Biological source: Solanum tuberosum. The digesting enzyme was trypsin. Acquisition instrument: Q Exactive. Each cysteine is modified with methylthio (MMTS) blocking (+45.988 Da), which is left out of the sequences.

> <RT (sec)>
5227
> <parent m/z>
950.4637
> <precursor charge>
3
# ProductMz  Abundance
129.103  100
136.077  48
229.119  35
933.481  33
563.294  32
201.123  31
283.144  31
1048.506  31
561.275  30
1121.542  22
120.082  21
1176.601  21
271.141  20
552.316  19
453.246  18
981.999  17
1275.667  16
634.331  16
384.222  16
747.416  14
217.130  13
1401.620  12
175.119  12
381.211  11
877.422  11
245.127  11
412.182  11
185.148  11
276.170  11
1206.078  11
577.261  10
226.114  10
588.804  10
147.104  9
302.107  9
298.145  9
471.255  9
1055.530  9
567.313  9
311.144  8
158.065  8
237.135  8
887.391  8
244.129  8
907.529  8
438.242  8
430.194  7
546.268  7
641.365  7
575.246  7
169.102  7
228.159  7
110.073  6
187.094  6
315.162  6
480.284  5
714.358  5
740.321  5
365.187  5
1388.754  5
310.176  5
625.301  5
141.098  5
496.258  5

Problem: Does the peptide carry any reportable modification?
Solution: No, none to report.

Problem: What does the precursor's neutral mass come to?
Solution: 2848.369 Da, from (m/z − 1.00728) × 3.

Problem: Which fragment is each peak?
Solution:
175.12: y1 +R
563.29: y4 +PQY
634.33: y5 +A
747.42: y6 +L
933.48: y8 +GE
1048.51: y9 +D
1176.60: y10 +K
588.80: y10^2+
1275.67: y11 +V
1388.75: y12 +I
982.00: y17^2+
1055.53: y18^2+ +F
1206.08: y21^2+ +GED
496.26: b4
625.30: b5 +E
740.32: b6 +D
887.39: b7 +F
546.27: y4-NH3
283.14: a2
412.18: internal PAEN
430.19: internal KGED
575.25: internal PAENY
120.08: imm(F)
136.08: imm(Y)

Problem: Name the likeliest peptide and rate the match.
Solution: YFKGEDFPAENYIVKDGELAPQYR (prob. 99%)